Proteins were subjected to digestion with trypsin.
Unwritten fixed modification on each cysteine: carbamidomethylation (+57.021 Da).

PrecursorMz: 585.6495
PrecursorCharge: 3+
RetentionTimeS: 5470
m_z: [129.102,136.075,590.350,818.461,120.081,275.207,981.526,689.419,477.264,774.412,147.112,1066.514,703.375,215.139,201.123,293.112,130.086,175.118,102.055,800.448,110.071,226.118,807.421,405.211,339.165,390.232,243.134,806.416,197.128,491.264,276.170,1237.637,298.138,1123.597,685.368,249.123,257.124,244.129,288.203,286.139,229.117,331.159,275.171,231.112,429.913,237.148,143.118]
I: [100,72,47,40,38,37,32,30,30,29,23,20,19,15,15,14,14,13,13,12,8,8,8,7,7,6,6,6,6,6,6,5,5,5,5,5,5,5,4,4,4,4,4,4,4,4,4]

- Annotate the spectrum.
  y1+ +K 147.112
y2+ +K 275.207
y3+ +D 390.232
y4+ +S 477.264
y5+ +L 590.350
y6+ +V 689.419
y7+ +E 818.461
y8+ +Y 981.526
y8++ 491.264
y10+ +AA 1123.597
y11+ +N 1237.637
b2+ +FK 276.170
b3+ +E 405.211
b6+ +INA 703.375
b7+ +A 774.412
b9+ +YE 1066.514
y1-H2O+ 129.102
y1-NH3+ 130.086
y7-H2O+ 800.448
b6-H2O+ 685.368
internal-LS 201.123
internal-EI-CO 215.139
internal-EV 229.117
internal-EI 243.134
internal-DK 244.129
internal-NAA 257.124
internal-YE 293.112
internal-SDK 331.159
E immonium 102.055
F immonium 120.081
Y immonium 136.075

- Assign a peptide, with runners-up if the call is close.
  1. FKEINAAYEVLSDKK - 99%

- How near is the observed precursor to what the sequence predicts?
  The calculated value is m/z 585.6490, and the resulting error is +0.9 ppm.